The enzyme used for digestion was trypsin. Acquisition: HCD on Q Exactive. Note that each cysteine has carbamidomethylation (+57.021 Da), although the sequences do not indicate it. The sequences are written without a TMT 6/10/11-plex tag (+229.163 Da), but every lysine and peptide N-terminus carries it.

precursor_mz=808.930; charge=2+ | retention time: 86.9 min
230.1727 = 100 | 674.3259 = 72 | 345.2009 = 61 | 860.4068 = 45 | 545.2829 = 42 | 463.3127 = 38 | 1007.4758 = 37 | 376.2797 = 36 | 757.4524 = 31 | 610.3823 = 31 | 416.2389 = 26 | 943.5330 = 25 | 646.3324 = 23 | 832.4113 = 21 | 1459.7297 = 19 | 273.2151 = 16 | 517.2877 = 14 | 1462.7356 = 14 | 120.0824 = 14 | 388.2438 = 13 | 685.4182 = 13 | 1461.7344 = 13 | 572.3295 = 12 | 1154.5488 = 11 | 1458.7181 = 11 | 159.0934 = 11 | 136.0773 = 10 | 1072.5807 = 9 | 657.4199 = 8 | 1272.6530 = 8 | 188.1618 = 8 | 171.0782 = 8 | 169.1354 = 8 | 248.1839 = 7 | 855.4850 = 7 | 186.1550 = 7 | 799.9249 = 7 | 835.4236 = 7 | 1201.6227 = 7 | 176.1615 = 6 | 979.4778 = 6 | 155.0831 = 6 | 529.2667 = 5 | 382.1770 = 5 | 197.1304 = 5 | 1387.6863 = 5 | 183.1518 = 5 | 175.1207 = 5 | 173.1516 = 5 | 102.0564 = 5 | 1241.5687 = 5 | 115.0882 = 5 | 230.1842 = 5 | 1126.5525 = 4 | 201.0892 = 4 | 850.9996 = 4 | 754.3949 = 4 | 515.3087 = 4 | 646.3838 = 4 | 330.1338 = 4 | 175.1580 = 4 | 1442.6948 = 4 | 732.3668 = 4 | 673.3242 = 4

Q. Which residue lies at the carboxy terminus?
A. Lysine (K)

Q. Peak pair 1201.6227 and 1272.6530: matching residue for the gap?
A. The peaks are 71.0303 apart, matching alanine (A) with residue mass 71.0371.

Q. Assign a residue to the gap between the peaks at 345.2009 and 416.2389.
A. A difference of 71.0380 is observed; it matches alanine (A), residue mass 71.0371.

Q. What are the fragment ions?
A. 102.0564 is imm E | 120.0824 is imm F | 159.0934 is imm W | 201.0892 is AE internal | 230.1727 is whole tag | 330.1338 is AEE internal | 345.2009 is b1 | 376.2797 is y1 | 382.1770 is FFS internal | 388.2438 is a2 | 416.2389 is b2 | 463.3127 is y2 | 517.2877 is a3 | 545.2829 is b3 | 610.3823 is y3 | 646.3324 is a4 | 674.3259 is b4 | 757.4524 is y4 | 799.9249 is precursor-H2O(2+) | 832.4113 is a5 | 860.4068 is b5 | 943.5330 is y5 | 979.4778 is a6 | 1007.4758 is b6 | 1072.5807 is y6 | 1126.5525 is a7 | 1154.5488 is b7 | 1201.6227 is y7 | 1272.6530 is y8

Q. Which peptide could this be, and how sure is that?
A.
* DAEEWFFSK [almost certain, 99%]

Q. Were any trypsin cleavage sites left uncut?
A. Zero.

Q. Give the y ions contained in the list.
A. y1, y2, y3, y4, y5, y6, y7 and y8.

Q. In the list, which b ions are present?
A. b1, b2, b3, b4, b5, b6 and b7.

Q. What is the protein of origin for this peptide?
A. Keratin, type I cytoskeletal 14 (Krt14, Q61781, Mus musculus), residues 307 to 315.